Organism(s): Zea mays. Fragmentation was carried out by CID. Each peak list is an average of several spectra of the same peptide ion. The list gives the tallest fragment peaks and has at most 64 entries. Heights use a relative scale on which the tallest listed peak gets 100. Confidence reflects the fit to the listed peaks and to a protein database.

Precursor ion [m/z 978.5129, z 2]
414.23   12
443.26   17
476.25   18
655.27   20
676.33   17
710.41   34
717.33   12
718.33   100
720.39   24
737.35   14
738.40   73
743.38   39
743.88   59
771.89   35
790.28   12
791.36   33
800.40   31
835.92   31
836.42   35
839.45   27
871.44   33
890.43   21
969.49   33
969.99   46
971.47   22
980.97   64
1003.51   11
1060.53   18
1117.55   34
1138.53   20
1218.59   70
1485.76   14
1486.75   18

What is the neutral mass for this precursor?
Result 1955.011 Da; calc: (m/z − 1.00728) × 2.

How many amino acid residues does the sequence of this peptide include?
Its length is 21 residues.

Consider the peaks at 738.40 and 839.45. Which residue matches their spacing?
Gap of 101.05 observed, consistent with residue mass 101.05 for threonine (T).

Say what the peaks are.
476.25 is y4 | 676.33 is y6 +AE | 791.36 is y7 +D | 890.43 is y8 +V | 1003.51 is y9 +L | 1060.53 is y10 +G | 1117.55 is y11 +G | 1218.59 is y12 +T | 1485.76 is y15 +PGI | 743.38 is y15++ | 771.89 is y16++ +G | 800.40 is y17++ +G | 835.92 is y18++ +A | 871.44 is y19++ +A | 414.23 is b5 | 738.40 is b9 | 839.45 is b10 +T | 720.39 is b9-H2O | 710.41 is a9 | 969.49 is parent-H2O++ | 969.99 is parent-NH3++ | 743.88 is y15++ M+1 | 836.42 is y18++ M+1 | 1486.75 is y15 M+1

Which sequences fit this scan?
LTAAGGPGITGGLVDAEGFPR - 0.99